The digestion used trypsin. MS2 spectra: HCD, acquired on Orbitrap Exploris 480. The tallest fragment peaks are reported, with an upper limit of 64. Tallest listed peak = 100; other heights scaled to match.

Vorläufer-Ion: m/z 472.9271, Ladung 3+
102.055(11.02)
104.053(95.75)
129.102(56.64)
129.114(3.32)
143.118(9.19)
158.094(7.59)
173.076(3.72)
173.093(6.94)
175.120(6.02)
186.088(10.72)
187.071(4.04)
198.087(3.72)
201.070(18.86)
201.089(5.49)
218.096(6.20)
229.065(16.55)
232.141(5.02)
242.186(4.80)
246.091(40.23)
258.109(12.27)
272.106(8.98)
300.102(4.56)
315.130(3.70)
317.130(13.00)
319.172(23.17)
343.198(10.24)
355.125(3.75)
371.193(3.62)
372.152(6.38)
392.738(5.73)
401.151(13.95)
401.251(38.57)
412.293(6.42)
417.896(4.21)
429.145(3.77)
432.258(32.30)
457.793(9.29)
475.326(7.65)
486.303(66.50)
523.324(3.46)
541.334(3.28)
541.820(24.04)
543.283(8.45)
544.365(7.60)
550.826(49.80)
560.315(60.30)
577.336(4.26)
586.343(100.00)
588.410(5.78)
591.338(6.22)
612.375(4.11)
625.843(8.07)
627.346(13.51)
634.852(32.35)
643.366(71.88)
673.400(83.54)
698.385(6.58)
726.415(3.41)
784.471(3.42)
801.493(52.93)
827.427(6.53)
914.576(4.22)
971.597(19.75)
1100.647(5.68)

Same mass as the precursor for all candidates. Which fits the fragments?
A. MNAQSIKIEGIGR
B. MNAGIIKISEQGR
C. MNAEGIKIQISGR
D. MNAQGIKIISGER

Option C.

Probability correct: 0.99
Assigned peaks: 102.055 -> E immonium; 104.053 -> M immonium; 129.114 -> R immonium; 158.094 -> y1-NH3; 173.093 -> AE-CO internal; 175.120 -> y1; 186.088 -> NA internal; 187.071 -> EG internal; 201.089 -> AE internal; 218.096 -> a2; 229.065 -> b2-NH3; 232.141 -> y2; 242.186 -> IK internal; 246.091 -> b2; 258.109 -> AEG internal; 300.102 -> b3-NH3; 315.130 -> NAE internal; 317.130 -> b3; 319.172 -> y3; 371.193 -> AEGI internal; 372.152 -> NAEG internal; 392.738 -> y7-NH3++; 401.251 -> y7++; 412.293 -> GIKI internal; 429.145 -> b4-NH3; 432.258 -> y4; 457.793 -> y8++; 486.303 -> y9++; 541.820 -> y10-H2O++; 543.283 -> y5-NH3; 550.826 -> y10++; 560.315 -> y5; 577.336 -> y11-H2O++; 586.343 -> y11++; 634.852 -> y12-NH3++; 643.366 -> y12++; 673.400 -> y6; 784.471 -> y7-NH3; 801.493 -> y7; 914.576 -> y8; 971.597 -> y9; 1100.647 -> y10